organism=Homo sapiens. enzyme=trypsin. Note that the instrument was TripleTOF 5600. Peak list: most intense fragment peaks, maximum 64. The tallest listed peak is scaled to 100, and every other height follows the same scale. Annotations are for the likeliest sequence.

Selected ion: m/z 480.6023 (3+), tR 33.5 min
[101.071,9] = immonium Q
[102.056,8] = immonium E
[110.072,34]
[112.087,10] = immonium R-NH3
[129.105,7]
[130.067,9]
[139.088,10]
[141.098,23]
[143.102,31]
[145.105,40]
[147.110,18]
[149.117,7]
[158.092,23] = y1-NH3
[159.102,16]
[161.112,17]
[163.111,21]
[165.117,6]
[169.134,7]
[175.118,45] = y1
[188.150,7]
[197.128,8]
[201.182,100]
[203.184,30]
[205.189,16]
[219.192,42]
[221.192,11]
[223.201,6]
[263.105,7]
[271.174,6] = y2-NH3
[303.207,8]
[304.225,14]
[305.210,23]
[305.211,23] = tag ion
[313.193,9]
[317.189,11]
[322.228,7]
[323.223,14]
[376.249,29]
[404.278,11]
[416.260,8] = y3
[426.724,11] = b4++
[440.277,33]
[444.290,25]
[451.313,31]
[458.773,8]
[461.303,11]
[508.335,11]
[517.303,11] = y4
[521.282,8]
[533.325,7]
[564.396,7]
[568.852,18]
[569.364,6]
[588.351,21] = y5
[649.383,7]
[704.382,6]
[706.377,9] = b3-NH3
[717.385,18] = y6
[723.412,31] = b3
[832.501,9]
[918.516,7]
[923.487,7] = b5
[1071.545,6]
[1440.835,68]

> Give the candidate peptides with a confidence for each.
(+304.21)-RFDEATQLR, 0.99

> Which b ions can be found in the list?
b3, b4 and b5.

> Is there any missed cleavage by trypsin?
1 skipped, after R1.

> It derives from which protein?
ATP-dependent 6-phosphofructokinase, liver type (PFKL, P17858), residues 366 to 374.